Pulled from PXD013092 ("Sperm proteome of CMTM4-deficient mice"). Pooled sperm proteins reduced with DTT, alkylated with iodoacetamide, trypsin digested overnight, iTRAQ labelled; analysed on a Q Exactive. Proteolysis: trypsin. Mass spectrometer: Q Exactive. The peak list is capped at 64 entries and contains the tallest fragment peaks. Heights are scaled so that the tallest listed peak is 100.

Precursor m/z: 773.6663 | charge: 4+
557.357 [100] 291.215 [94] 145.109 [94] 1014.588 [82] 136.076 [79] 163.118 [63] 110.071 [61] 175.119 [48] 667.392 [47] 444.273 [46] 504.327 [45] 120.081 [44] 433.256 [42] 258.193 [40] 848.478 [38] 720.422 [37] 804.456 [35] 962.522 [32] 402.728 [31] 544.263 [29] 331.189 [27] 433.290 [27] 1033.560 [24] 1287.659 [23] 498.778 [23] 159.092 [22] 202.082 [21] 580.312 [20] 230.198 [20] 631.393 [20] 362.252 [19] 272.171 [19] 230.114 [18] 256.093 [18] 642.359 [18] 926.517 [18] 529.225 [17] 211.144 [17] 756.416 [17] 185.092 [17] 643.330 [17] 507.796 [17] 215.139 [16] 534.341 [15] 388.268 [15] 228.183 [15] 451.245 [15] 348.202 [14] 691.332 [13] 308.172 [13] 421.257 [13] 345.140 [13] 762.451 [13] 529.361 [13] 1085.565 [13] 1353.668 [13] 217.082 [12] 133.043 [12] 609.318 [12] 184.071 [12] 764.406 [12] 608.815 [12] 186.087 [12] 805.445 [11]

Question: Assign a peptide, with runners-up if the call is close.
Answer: (itraq4)-WLLYQGGANSAITTDTGALPIHYAAAK(itraq4) (very high)

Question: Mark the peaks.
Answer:
m/z 291.215: y1
m/z 362.252: y2
m/z 433.290: y3
m/z 504.327: y4
m/z 667.392: y5
m/z 804.456: y6
m/z 402.728: y6(2+)
m/z 1014.588: y8
m/z 507.796: y8(2+)
m/z 331.189: b1
m/z 444.273: b2
m/z 557.357: b3
m/z 720.422: b4
m/z 848.478: b5
m/z 962.522: b7
m/z 1033.560: b8
m/z 1085.565: y21-17(2+)
m/z 1287.659: b11-18
m/z 529.361: a3
m/z 184.071: NS-18 internal
m/z 186.087: QG internal
m/z 202.082: NS internal
m/z 211.144: LP internal
m/z 215.139: IT internal
m/z 217.082: TD internal
m/z 230.114: TGA internal
m/z 345.140: DTGA internal
m/z 348.202: PIH internal
m/z 110.071: Imm-H
m/z 136.076: Imm-Y
m/z 159.092: Imm-W
m/z 145.109: cleaved tag

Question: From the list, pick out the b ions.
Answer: b1, b2, b3, b4, b5, b7 and b8.

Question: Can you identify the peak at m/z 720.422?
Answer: m/z 720.422 represents b4, namely the first 4 residues (WLLY), charge 1+.

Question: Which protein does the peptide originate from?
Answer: Espin (Espn, Q9ET47), residues 122 to 148.